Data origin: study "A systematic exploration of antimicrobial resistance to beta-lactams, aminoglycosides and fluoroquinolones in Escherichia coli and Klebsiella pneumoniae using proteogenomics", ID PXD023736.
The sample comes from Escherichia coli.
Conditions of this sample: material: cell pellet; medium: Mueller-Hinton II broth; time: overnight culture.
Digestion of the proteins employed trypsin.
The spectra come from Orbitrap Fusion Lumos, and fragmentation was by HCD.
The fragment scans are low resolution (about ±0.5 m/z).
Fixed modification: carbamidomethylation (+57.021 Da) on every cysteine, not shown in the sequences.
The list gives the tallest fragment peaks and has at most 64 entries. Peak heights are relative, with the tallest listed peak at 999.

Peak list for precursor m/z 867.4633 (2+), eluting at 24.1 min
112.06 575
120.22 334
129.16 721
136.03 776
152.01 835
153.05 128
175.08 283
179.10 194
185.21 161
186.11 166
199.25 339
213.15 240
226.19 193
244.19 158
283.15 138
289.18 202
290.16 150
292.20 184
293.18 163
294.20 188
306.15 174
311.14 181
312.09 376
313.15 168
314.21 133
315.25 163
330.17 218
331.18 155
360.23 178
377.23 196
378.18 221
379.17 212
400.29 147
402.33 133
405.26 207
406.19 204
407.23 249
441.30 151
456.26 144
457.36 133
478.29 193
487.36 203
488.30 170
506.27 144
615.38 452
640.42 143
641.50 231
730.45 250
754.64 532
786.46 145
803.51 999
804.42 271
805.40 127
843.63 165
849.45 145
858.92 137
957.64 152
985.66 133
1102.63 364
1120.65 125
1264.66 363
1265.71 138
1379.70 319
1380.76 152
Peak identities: y1 +R (175.08); y5 (487.36); y6 +Q (615.38); y7 +D (730.45); y8 +I (843.63); y9 +N (957.64); y10 +Y (1120.65); y12 +GS (1264.66); y13 +D (1379.70); y14 2+ +K (754.64); a2 (199.25); b10-NH3 or y10-H2O (1102.63); imm. Y (136.03); y12 13C (1265.71); y13 13C (1380.76)
ID: IIKDGSYNIDQGVGVR
Match probability: 99%
Modifications: none
Error: +0.7 ppm
Explained intensity: 29%
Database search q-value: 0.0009
From protein: Metalloprotease TldD (tldD, P0AGG8)
Position in protein: 54-69
Measured neutral mass: 1732.912 Da
Residues the ladder does not order: G5-S6, G12-V15